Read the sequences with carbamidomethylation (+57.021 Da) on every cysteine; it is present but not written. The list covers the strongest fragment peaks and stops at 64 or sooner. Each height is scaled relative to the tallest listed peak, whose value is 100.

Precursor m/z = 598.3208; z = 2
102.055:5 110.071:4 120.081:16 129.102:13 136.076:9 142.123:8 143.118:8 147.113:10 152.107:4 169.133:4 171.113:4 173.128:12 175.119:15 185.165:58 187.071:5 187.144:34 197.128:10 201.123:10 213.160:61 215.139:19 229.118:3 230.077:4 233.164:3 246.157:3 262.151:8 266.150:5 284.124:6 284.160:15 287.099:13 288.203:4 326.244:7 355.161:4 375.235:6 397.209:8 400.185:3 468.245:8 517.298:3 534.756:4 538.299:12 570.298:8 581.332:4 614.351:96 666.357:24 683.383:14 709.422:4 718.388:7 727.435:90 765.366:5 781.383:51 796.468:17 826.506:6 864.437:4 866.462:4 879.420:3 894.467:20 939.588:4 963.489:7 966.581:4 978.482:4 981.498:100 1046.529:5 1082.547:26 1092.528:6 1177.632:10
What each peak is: y1 +R 175.119 | y2 +S 262.151 | y3 +I 375.235 | y4 +Y 538.299 | y5 +Q 666.357 | y6 +D 781.383 | y7 +L 894.467 | y8 +S 981.498 | y9 +T 1082.547 | b2 +LT 215.139 | y8-H2O 963.489 | b2-H2O 197.128 | b3-H2O 284.160 | a2 187.144 | imm Y 136.076
Peptide: LTSLDQYISR - 99%
Explained intensity: 37%; Cleavages seen: 9 of 9; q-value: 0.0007; Neutral mass: 1194.627 Da; Order taken from the database: none

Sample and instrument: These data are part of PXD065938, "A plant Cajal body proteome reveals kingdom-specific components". Sample species: Nicotiana benthamiana. Conditions of this sample: material: leaf nuclear fractions and isolated Cajal bodies; extract: fluorescence-activated sorted nuclei and particles, crosslink reversed; method: label-free, Orbitrap Exploris 480, top20 HCD; pooled peak list. Enzyme used for proteolysis: trypsin. Note that fragments of known charge are reported as if singly charged.